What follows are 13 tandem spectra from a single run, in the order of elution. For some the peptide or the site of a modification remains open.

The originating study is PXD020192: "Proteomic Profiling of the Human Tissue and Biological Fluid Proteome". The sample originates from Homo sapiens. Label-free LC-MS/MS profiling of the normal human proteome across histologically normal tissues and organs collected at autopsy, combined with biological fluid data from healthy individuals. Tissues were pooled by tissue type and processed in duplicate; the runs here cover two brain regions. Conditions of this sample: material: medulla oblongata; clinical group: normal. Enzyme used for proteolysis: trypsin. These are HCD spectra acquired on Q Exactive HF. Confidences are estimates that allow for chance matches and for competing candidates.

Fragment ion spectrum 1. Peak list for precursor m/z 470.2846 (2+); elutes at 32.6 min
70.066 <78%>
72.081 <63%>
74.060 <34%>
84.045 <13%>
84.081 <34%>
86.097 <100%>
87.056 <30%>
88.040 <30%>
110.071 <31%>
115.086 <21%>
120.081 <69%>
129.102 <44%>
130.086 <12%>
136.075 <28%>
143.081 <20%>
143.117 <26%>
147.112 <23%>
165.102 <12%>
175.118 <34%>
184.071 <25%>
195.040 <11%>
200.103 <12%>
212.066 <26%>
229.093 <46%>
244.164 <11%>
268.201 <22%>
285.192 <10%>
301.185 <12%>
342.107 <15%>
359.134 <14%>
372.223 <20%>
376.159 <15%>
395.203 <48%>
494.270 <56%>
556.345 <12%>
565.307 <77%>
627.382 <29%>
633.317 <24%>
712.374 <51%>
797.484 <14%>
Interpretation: AAGIAAIGPAK, probability 90%
Chemical formula: C42H74N12O12 | Theoretical neutral mass: 938.5549 Da | Error: -0.3 ppm | Termini: one end was not made by the enzyme
Peak assignments:
70.066 <78%> [P immonium]
72.081 <63%> [?]
74.060 <34%> [?]
84.045 <13%> [?]
84.081 <34%> [K-NH3 immonium]
86.097 <100%> [L/I immonium]
87.056 <30%> [?]
88.040 <30%> [?]
110.071 <31%> [?]
115.086 <21%> [a2]
120.081 <69%> [?]
129.102 <44%> [y1-H2O]
130.086 <12%> [y1-NH3]
136.075 <28%> [?]
143.081 <20%> [b2]
143.117 <26%> [?]
147.112 <23%> [y1]
165.102 <12%> [?]
175.118 <34%> [?]
184.071 <25%> [?]
195.040 <11%> [?]
200.103 <12%> [b3]
212.066 <26%> [?]
229.093 <46%> [?]
244.164 <11%> [?]
268.201 <22%> [?]
285.192 <10%> [?]
301.185 <12%> [?]
342.107 <15%> [?]
359.134 <14%> [?]
372.223 <20%> [y4]
376.159 <15%> [?]
395.203 <48%> [?]
494.270 <56%> [?]
556.345 <12%> [y6]
565.307 <77%> [?]
627.382 <29%> [y7]
633.317 <24%> [?]
712.374 <51%> [?]
797.484 <14%> [y9]

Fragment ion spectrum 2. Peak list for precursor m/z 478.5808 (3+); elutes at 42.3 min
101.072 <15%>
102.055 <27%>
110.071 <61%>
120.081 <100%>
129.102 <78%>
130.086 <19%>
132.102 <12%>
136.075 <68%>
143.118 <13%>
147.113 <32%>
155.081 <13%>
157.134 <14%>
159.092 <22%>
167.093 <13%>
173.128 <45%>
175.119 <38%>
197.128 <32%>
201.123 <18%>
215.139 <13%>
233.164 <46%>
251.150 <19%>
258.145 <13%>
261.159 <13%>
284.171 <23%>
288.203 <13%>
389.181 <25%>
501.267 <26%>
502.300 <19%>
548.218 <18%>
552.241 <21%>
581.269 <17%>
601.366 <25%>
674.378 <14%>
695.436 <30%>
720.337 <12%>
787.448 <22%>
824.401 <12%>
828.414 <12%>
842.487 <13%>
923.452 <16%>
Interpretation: HSEH[+57.0215]VWVEVVR, probability 35% or H[+57.0215]SEHVWVEVVR, probability 25% or [+57.0215]-HSEHVWVEVVR, probability 5%
Peak assignments under the best match:
101.072 <15%> [?]
102.055 <27%> [E immonium]
110.071 <61%> [H immonium]
120.081 <100%> [?]
129.102 <78%> [?]
130.086 <19%> [?]
132.102 <12%> [?]
136.075 <68%> [?]
143.118 <13%> [?]
147.113 <32%> [?]
155.081 <13%> [?]
157.134 <14%> [?]
159.092 <22%> [W immonium]
167.093 <13%> [?]
173.128 <45%> [?]
175.119 <38%> [y1]
197.128 <32%> [?]
201.123 <18%> [?]
215.139 <13%> [?]
233.164 <46%> [?]
251.150 <19%> [?]
258.145 <13%> [?]
261.159 <13%> [?]
284.171 <23%> [?]
288.203 <13%> [?]
389.181 <25%> [?]
501.267 <26%> [?]
502.300 <19%> [y4]
548.218 <18%> [b4]
552.241 <21%> [?]
581.269 <17%> [?]
601.366 <25%> [y5]
674.378 <14%> [?]
695.436 <30%> [?]
720.337 <12%> [?]
787.448 <22%> [y6]
824.401 <12%> [?]
828.414 <12%> [?]
842.487 <13%> [?]
923.452 <16%> [?]

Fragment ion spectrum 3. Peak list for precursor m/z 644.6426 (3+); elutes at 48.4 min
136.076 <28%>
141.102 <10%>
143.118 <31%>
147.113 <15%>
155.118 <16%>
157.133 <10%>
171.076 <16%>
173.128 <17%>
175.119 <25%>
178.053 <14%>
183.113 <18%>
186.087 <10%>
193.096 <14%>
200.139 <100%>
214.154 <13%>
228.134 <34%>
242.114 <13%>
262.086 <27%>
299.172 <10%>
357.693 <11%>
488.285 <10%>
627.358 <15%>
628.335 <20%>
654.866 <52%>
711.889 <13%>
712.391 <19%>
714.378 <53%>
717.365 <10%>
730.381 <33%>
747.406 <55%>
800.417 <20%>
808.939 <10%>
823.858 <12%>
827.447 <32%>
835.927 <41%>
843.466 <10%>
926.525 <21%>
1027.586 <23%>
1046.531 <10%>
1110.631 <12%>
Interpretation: TC[+57.0215]AYTNH[+57.0215]TVLPEALER, probability 35%
Peak assignments:
136.076 <28%> [Y immonium]
141.102 <10%> [?]
143.118 <31%> [?]
147.113 <15%> [?]
155.118 <16%> [?]
157.133 <10%> [?]
171.076 <16%> [?]
173.128 <17%> [?]
175.119 <25%> [y1]
178.053 <14%> [?]
183.113 <18%> [?]
186.087 <10%> [?]
193.096 <14%> [?]
200.139 <100%> [?]
214.154 <13%> [?]
228.134 <34%> [?]
242.114 <13%> [?]
262.086 <27%> [b2]
299.172 <10%> [?]
357.693 <11%> [y6^2+]
488.285 <10%> [y4]
627.358 <15%> [?]
628.335 <20%> [?]
654.866 <52%> [?]
711.889 <13%> [?]
712.391 <19%> [?]
714.378 <53%> [y6]
717.365 <10%> [?]
730.381 <33%> [?]
747.406 <55%> [?]
800.417 <20%> [y13^2+]
808.939 <10%> [?]
823.858 <12%> [?]
827.447 <32%> [y7]
835.927 <41%> [y14^2+]
843.466 <10%> [?]
926.525 <21%> [y8]
1027.586 <23%> [y9]
1046.531 <10%> [?]
1110.631 <12%> [?]

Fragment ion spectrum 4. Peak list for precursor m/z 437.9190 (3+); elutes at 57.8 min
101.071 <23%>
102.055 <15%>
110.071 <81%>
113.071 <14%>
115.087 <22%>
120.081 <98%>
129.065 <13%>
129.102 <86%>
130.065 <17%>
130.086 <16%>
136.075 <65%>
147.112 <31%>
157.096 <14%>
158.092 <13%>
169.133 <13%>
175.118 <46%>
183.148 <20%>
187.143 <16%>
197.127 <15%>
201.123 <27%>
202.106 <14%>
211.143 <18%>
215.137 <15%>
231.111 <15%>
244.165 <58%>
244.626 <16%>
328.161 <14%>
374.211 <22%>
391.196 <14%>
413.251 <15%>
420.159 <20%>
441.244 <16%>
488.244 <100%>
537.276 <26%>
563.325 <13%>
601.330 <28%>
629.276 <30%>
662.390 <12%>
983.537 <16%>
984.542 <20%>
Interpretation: AGAGALLRLPSER as its M+1 isotope, probability 90%
Chemical formula: C56H99N19O17 | Theoretical neutral mass: 1309.7466 Da
Peak assignments:
101.071 <23%> [a2]
102.055 <15%> [E immonium]
110.071 <81%> [?]
113.071 <14%> [?]
115.087 <22%> [?]
120.081 <98%> [?]
129.065 <13%> [b2]
129.102 <86%> [?]
130.065 <17%> [?]
130.086 <16%> [?]
136.075 <65%> [?]
147.112 <31%> [?]
157.096 <14%> [?]
158.092 <13%> [y1-NH3]
169.133 <13%> [?]
175.118 <46%> [y1]
183.148 <20%> [?]
187.143 <16%> [?]
197.127 <15%> [?]
201.123 <27%> [?]
202.106 <14%> [?]
211.143 <18%> [?]
215.137 <15%> [?]
231.111 <15%> [?]
244.165 <58%> [?]
244.626 <16%> [y4^2+]
328.161 <14%> [b5]
374.211 <22%> [?]
391.196 <14%> [y3]
413.251 <15%> [a6]
420.159 <20%> [?]
441.244 <16%> [b6]
488.244 <100%> [y4]
537.276 <26%> [?]
563.325 <13%> [?]
601.330 <28%> [y5]
629.276 <30%> [?]
662.390 <12%> [?]
983.537 <16%> [?]
984.542 <20%> [?]

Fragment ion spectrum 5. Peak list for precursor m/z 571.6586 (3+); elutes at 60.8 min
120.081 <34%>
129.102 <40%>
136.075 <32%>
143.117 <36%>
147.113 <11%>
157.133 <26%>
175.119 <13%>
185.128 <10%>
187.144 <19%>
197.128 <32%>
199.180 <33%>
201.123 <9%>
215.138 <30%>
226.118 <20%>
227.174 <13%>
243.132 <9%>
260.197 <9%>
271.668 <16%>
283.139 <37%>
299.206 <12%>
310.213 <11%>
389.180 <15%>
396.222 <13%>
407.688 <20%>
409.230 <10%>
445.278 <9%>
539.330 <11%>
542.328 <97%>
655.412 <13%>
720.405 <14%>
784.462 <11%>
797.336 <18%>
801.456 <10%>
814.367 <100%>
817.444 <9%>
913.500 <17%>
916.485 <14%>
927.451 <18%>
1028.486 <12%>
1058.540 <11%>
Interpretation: [+57.0215]-LKPQYLEELPGQLK, probability 65% or LK[+57.0215]PQYLEELPGQLK, probability 10%
Peak assignments under the best match:
120.081 <34%> [?]
129.102 <40%> [y1-H2O]
136.075 <32%> [Y immonium]
143.117 <36%> [a1]
147.113 <11%> [y1]
157.133 <26%> [?]
175.119 <13%> [?]
185.128 <10%> [?]
187.144 <19%> [?]
197.128 <32%> [?]
199.180 <33%> [?]
201.123 <9%> [?]
215.138 <30%> [?]
226.118 <20%> [?]
227.174 <13%> [?]
243.132 <9%> [?]
260.197 <9%> [y2]
271.668 <16%> [y5^2+]
283.139 <37%> [internal PGQ]
299.206 <12%> [b2]
310.213 <11%> [?]
389.180 <15%> [internal PQY]
396.222 <13%> [internal LPGQ]
407.688 <20%> [?]
409.230 <10%> [?]
445.278 <9%> [y4]
539.330 <11%> [?]
542.328 <97%> [y5]
655.412 <13%> [y6]
720.405 <14%> [?]
784.462 <11%> [y7]
797.336 <18%> [?]
801.456 <10%> [?]
814.367 <100%> [?]
817.444 <9%> [?]
913.500 <17%> [y8]
916.485 <14%> [?]
927.451 <18%> [?]
1028.486 <12%> [?]
1058.540 <11%> [b8]

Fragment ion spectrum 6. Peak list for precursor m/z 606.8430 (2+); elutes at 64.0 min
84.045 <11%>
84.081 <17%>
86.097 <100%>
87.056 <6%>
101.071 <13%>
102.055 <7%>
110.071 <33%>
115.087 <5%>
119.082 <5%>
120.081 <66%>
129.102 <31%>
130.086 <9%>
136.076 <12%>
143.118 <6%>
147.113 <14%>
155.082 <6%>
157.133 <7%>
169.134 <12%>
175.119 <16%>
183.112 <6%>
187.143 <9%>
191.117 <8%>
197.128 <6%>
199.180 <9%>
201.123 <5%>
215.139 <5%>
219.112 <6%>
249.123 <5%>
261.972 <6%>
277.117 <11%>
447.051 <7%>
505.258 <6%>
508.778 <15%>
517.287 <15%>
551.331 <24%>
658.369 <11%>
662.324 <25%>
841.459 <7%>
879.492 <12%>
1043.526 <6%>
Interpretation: PVHSFASLNIK, probability 55%
Peak assignments:
84.045 <11%> [?]
84.081 <17%> [K-NH3 immonium]
86.097 <100%> [L/I immonium]
87.056 <6%> [N immonium]
101.071 <13%> [?]
102.055 <7%> [?]
110.071 <33%> [H immonium]
115.087 <5%> [?]
119.082 <5%> [?]
120.081 <66%> [F immonium]
129.102 <31%> [y1-H2O]
130.086 <9%> [y1-NH3]
136.076 <12%> [?]
143.118 <6%> [?]
147.113 <14%> [y1]
155.082 <6%> [?]
157.133 <7%> [?]
169.134 <12%> [a2]
175.119 <16%> [?]
183.112 <6%> [internal SL-H2O]
187.143 <9%> [?]
191.117 <8%> [internal FA-CO]
197.128 <6%> [b2]
199.180 <9%> [?]
201.123 <5%> [internal SL]
215.139 <5%> [?]
219.112 <6%> [internal FA]
249.123 <5%> [?]
261.972 <6%> [?]
277.117 <11%> [?]
447.051 <7%> [?]
505.258 <6%> [?]
508.778 <15%> [y9^2+]
517.287 <15%> [?]
551.331 <24%> [?]
658.369 <11%> [?]
662.324 <25%> [?]
841.459 <7%> [?]
879.492 <12%> [y8]
1043.526 <6%> [?]

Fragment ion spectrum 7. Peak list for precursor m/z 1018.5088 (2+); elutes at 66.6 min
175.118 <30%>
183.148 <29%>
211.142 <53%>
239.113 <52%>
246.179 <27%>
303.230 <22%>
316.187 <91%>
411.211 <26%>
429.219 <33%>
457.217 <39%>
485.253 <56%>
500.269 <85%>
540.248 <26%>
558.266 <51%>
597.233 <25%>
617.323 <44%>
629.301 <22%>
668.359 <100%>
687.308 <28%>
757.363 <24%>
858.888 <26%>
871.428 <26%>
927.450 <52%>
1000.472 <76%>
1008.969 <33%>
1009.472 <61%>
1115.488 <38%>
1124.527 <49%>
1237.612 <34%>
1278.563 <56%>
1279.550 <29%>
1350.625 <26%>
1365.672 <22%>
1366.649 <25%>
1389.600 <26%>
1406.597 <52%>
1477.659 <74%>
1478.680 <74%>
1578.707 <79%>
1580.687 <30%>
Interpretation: GKEN[+0.9840]QLQLSC[+57.0215]FINQEVK, probability 50% or GKENQ[+0.9840]LQLSC[+57.0215]FINQEVK, probability 20% or GKENQLQ[+0.9840]LSC[+57.0215]FINQEVK, probability 15%
Peak assignments under the best match:
175.118 <30%> [?]
183.148 <29%> [?]
211.142 <53%> [?]
239.113 <52%> [?]
246.179 <27%> [y2]
303.230 <22%> [?]
316.187 <91%> [?]
411.211 <26%> [?]
429.219 <33%> [?]
457.217 <39%> [?]
485.253 <56%> [?]
500.269 <85%> [?]
540.248 <26%> [b5-H2O]
558.266 <51%> [?]
597.233 <25%> [?]
617.323 <44%> [y5]
629.301 <22%> [?]
668.359 <100%> [?]
687.308 <28%> [?]
757.363 <24%> [?]
858.888 <26%> [?]
871.428 <26%> [?]
927.450 <52%> [?]
1000.472 <76%> [?]
1008.969 <33%> [?]
1009.472 <61%> [?]
1115.488 <38%> [?]
1124.527 <49%> [y9]
1237.612 <34%> [y10]
1278.563 <56%> [?]
1279.550 <29%> [?]
1350.625 <26%> [?]
1365.672 <22%> [y11]
1366.649 <25%> [?]
1389.600 <26%> [?]
1406.597 <52%> [?]
1477.659 <74%> [?]
1478.680 <74%> [?]
1578.707 <79%> [?]
1580.687 <30%> [?]

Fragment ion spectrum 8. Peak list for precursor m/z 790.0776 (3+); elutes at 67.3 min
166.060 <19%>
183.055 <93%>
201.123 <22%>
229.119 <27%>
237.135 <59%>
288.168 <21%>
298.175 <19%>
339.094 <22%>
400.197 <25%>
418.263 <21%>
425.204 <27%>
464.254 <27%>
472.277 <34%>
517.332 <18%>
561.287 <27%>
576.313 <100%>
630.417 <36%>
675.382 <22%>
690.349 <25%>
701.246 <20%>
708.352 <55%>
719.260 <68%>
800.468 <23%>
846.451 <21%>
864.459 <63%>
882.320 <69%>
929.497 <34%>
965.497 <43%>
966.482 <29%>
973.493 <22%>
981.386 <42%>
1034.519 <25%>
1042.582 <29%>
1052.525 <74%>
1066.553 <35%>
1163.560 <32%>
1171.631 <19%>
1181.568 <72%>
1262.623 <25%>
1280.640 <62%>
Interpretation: VHYLEQQNK[+57.0215]EIEAEIQALR, probability 25% or VHYLE[+57.0215]QQNKEIEAEIQALR, probability 10%
Peak assignments under the best match:
166.060 <19%> [?]
183.055 <93%> [?]
201.123 <22%> [?]
229.119 <27%> [?]
237.135 <59%> [b2]
288.168 <21%> [?]
298.175 <19%> [?]
339.094 <22%> [?]
400.197 <25%> [b3]
418.263 <21%> [?]
425.204 <27%> [?]
464.254 <27%> [?]
472.277 <34%> [?]
517.332 <18%> [?]
561.287 <27%> [?]
576.313 <100%> [?]
630.417 <36%> [?]
675.382 <22%> [?]
690.349 <25%> [?]
701.246 <20%> [?]
708.352 <55%> [?]
719.260 <68%> [?]
800.468 <23%> [y7]
846.451 <21%> [?]
864.459 <63%> [?]
882.320 <69%> [?]
929.497 <34%> [y8]
965.497 <43%> [?]
966.482 <29%> [?]
973.493 <22%> [?]
981.386 <42%> [?]
1034.519 <25%> [?]
1042.582 <29%> [y9]
1052.525 <74%> [?]
1066.553 <35%> [y17^2+]
1163.560 <32%> [?]
1171.631 <19%> [y10]
1181.568 <72%> [?]
1262.623 <25%> [?]
1280.640 <62%> [?]

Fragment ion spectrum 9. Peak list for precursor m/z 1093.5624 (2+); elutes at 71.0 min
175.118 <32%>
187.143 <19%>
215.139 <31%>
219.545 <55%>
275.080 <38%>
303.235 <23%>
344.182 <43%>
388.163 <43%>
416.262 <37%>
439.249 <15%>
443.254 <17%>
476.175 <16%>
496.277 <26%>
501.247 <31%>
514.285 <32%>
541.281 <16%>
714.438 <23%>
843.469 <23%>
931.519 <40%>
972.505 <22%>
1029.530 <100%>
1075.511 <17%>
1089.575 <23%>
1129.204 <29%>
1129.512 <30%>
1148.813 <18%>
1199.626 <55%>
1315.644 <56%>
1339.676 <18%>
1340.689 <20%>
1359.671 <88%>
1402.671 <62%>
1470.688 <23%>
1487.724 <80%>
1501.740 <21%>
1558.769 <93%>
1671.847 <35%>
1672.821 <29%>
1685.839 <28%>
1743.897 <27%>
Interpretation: TLEVALAQC[+57.0215]GLGEEAQVAAVR as its M+1 isotope, probability 99%
Chemical formula: C92H157N27O32S | Theoretical neutral mass: 2184.1209 Da
Peak assignments:
175.118 <32%> [y1]
187.143 <19%> [a2]
215.139 <31%> [b2]
219.545 <55%> [?]
275.080 <38%> [?]
303.235 <23%> [?]
344.182 <43%> [b3]
388.163 <43%> [internal C[+57.0215]GLG]
416.262 <37%> [y4]
439.249 <15%> [?]
443.254 <17%> [b4]
476.175 <16%> [?]
496.277 <26%> [b5-H2O]
501.247 <31%> [?]
514.285 <32%> [b5]
541.281 <16%> [?]
714.438 <23%> [?]
843.469 <23%> [y8]
931.519 <40%> [?]
972.505 <22%> [y9]
1029.530 <100%> [y10]
1075.511 <17%> [?]
1089.575 <23%> [?]
1129.204 <29%> [?]
1129.512 <30%> [?]
1148.813 <18%> [?]
1199.626 <55%> [y12]
1315.644 <56%> [?]
1339.676 <18%> [?]
1340.689 <20%> [?]
1359.671 <88%> [y13]
1402.671 <62%> [?]
1470.688 <23%> [y14-NH3]
1487.724 <80%> [y14]
1501.740 <21%> [?]
1558.769 <93%> [y15]
1671.847 <35%> [y16]
1672.821 <29%> [?]
1685.839 <28%> [?]
1743.897 <27%> [?]

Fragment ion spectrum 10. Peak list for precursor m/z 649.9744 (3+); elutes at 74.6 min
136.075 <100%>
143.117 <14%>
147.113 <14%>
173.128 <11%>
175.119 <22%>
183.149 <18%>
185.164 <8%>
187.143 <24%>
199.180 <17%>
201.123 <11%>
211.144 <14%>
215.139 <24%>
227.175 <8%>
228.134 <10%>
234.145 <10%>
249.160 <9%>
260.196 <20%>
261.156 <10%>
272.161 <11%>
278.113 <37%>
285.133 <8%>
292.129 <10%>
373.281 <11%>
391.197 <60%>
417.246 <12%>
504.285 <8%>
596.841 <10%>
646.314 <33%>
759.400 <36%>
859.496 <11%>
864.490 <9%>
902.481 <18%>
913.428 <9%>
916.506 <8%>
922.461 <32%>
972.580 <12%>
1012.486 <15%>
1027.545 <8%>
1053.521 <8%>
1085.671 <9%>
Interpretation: YQLNDSAAYYLNDLER, probability 90%
Chemical formula: C86H126N22O30 | Theoretical neutral mass: 1946.9010 Da | Error: +0.2 ppm | Termini: one end was not made by the enzyme
Peak assignments:
136.075 <100%> [Y immonium]
143.117 <14%> [?]
147.113 <14%> [?]
173.128 <11%> [?]
175.119 <22%> [y1]
183.149 <18%> [?]
185.164 <8%> [?]
187.143 <24%> [?]
199.180 <17%> [?]
201.123 <11%> [?]
211.144 <14%> [?]
215.139 <24%> [?]
227.175 <8%> [?]
228.134 <10%> [?]
234.145 <10%> [?]
249.160 <9%> [?]
260.196 <20%> [?]
261.156 <10%> [?]
272.161 <11%> [?]
278.113 <37%> [?]
285.133 <8%> [?]
292.129 <10%> [b2]
373.281 <11%> [?]
391.197 <60%> [internal YLN]
417.246 <12%> [y3]
504.285 <8%> [?]
596.841 <10%> [?]
646.314 <33%> [y5]
759.400 <36%> [y6]
859.496 <11%> [?]
864.490 <9%> [?]
902.481 <18%> [?]
913.428 <9%> [?]
916.506 <8%> [?]
922.461 <32%> [y7]
972.580 <12%> [?]
1012.486 <15%> [?]
1027.545 <8%> [?]
1053.521 <8%> [?]
1085.671 <9%> [?]

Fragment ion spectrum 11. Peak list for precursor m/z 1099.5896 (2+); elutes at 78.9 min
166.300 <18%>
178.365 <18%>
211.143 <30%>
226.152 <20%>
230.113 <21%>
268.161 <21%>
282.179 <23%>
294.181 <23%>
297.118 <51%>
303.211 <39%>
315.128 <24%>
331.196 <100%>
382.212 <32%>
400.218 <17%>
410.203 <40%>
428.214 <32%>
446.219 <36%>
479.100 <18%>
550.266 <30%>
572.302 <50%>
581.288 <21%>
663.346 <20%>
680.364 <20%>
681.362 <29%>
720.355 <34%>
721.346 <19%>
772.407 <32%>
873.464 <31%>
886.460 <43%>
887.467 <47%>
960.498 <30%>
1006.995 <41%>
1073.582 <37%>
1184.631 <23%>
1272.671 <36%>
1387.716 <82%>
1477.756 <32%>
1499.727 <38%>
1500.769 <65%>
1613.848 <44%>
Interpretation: EQGLRLLDAQLSTGGIVDPSK as its M+1 isotope, probability 65% or EQ[+0.9840]GLRLLDAQLSTGGIVDPSK, probability 30%
Peak assignments under the best match:
166.300 <18%> [?]
178.365 <18%> [?]
211.143 <30%> [?]
226.152 <20%> [?]
230.113 <21%> [a2]
268.161 <21%> [?]
282.179 <23%> [?]
294.181 <23%> [?]
297.118 <51%> [b3-H2O]
303.211 <39%> [?]
315.128 <24%> [b3]
331.196 <100%> [y3]
382.212 <32%> [?]
400.218 <17%> [a4]
410.203 <40%> [b4-H2O]
428.214 <32%> [b4]
446.219 <36%> [y4]
479.100 <18%> [?]
550.266 <30%> [?]
572.302 <50%> [?]
581.288 <21%> [?]
663.346 <20%> [?]
680.364 <20%> [b6-NH3]
681.362 <29%> [b6-NH3 13C]
720.355 <34%> [?]
721.346 <19%> [?]
772.407 <32%> [y8]
873.464 <31%> [y9]
886.460 <43%> [?]
887.467 <47%> [?]
960.498 <30%> [y10]
1006.995 <41%> [?]
1073.582 <37%> [y11]
1184.631 <23%> [y12-NH3]
1272.671 <36%> [y13]
1387.716 <82%> [y14]
1477.756 <32%> [?]
1499.727 <38%> [?]
1500.769 <65%> [y15]
1613.848 <44%> [y16]

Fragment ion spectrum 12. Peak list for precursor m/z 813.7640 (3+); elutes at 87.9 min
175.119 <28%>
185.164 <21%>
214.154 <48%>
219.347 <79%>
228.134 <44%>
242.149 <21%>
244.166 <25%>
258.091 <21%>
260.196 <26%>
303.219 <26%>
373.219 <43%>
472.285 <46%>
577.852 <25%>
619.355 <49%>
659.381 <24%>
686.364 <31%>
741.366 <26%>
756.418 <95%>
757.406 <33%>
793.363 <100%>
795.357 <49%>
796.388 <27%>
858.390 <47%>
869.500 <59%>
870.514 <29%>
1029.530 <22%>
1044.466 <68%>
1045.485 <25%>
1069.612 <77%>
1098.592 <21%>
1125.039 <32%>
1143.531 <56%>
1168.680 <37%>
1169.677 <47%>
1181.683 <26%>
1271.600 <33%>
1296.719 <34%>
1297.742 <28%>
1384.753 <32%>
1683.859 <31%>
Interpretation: [+57.0215]-LREDEGTWVQVSLLHFVPTR, probability 45% or LRE[+57.0215]DEGTWVQVSLLHFVPTR, probability 5% or LREDE[+57.0215]GTWVQVSLLHFVPTR, probability 5%
Peak assignments under the best match:
175.119 <28%> [y1]
185.164 <21%> [?]
214.154 <48%> [?]
219.347 <79%> [?]
228.134 <44%> [y4-NH3^2+]
242.149 <21%> [?]
244.166 <25%> [?]
258.091 <21%> [?]
260.196 <26%> [?]
303.219 <26%> [?]
373.219 <43%> [y3]
472.285 <46%> [y4]
577.852 <25%> [?]
619.355 <49%> [y5]
659.381 <24%> [?]
686.364 <31%> [?]
741.366 <26%> [?]
756.418 <95%> [y6]
757.406 <33%> [?]
793.363 <100%> [?]
795.357 <49%> [?]
796.388 <27%> [?]
858.390 <47%> [b7]
869.500 <59%> [y7]
870.514 <29%> [?]
1029.530 <22%> [?]
1044.466 <68%> [b8]
1045.485 <25%> [?]
1069.612 <77%> [y9]
1098.592 <21%> [?]
1125.039 <32%> [?]
1143.531 <56%> [b9]
1168.680 <37%> [y10]
1169.677 <47%> [y10 13C]
1181.683 <26%> [?]
1271.600 <33%> [b10]
1296.719 <34%> [y11]
1297.742 <28%> [?]
1384.753 <32%> [?]
1683.859 <31%> [b14]

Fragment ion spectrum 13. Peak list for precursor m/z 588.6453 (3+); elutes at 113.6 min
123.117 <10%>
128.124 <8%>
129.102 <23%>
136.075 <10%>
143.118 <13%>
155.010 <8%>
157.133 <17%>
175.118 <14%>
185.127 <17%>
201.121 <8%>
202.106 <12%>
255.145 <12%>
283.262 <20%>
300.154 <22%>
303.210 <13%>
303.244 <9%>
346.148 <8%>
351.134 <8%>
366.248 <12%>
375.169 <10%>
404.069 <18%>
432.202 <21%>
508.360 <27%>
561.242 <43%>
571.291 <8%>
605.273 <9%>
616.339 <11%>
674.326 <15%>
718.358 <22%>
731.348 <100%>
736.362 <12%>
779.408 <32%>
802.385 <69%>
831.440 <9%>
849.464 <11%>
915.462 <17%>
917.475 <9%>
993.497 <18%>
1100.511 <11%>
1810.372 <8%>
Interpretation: TC[+57.0215]LITFLLAGIEC[+57.0215]PR, probability 99%
Chemical formula: C78H130N20O22S2 | Theoretical neutral mass: 1762.9110 Da | Error: +1.7 ppm | Termini: one end was not made by the enzyme
Peak assignments:
123.117 <10%> [?]
128.124 <8%> [?]
129.102 <23%> [?]
136.075 <10%> [?]
143.118 <13%> [?]
155.010 <8%> [?]
157.133 <17%> [internal LA-CO]
175.118 <14%> [y1]
185.127 <17%> [internal LA]
201.121 <8%> [?]
202.106 <12%> [?]
255.145 <12%> [y2-NH3]
283.262 <20%> [?]
300.154 <22%> [internal GIE]
303.210 <13%> [?]
303.244 <9%> [?]
346.148 <8%> [?]
351.134 <8%> [?]
366.248 <12%> [?]
375.169 <10%> [b3]
404.069 <18%> [?]
432.202 <21%> [y3]
508.360 <27%> [?]
561.242 <43%> [y4]
571.291 <8%> [b5-H2O]
605.273 <9%> [?]
616.339 <11%> [?]
674.326 <15%> [y5]
718.358 <22%> [b6-H2O]
731.348 <100%> [y6]
736.362 <12%> [b6]
779.408 <32%> [?]
802.385 <69%> [y7]
831.440 <9%> [b7-H2O]
849.464 <11%> [?]
915.462 <17%> [y8]
917.475 <9%> [?]
993.497 <18%> [?]
1100.511 <11%> [?]
1810.372 <8%> [?]